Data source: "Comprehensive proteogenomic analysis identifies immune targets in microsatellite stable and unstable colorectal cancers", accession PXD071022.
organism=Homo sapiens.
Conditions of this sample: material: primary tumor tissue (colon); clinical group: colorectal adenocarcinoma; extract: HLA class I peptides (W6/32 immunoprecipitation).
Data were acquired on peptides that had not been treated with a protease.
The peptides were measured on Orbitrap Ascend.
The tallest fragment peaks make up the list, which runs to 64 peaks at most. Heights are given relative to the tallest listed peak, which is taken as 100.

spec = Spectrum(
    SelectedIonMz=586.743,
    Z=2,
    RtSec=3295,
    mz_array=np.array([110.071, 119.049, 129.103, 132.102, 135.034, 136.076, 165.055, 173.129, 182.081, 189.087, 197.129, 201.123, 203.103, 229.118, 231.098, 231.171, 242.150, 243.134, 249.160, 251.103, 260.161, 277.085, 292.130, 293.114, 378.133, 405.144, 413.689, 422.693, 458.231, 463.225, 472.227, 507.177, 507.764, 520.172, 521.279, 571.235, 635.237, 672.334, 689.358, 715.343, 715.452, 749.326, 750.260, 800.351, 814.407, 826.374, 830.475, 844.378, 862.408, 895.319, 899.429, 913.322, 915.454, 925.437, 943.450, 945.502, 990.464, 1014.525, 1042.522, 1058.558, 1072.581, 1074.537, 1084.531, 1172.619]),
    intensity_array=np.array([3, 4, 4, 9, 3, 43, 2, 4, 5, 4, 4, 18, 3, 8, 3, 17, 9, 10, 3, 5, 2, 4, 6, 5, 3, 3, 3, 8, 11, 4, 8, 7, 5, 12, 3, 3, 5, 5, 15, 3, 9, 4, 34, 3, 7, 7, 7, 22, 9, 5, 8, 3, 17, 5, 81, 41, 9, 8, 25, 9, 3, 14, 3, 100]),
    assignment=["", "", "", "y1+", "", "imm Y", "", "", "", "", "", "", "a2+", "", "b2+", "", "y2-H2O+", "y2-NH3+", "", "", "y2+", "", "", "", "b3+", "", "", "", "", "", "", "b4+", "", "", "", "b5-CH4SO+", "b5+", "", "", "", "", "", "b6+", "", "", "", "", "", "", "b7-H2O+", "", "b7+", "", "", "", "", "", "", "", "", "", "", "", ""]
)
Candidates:
1. TEM[Oxidation]EQDYQL, probability 99%
Modified residues: oxidation on M3
Elemental formula: C48H73N11O21S
Calculated mass: 1171.4703 Da
Share of listed intensity explained: 20%
Protein: Serglycin (SRGN, P10124)
Precursor neutral mass: 1171.471 Da
Order not fixed by the main ion series: T1-E2
Likely also present: VEDDARGTVVL [z=2] - b2+ 229.118, y2+ 231.171, y7+ 715.452, y8+ 830.475, b8+ 844.378, b9+ 943.450, y9+ 945.502, b10+ 1042.522, y10+ 1074.537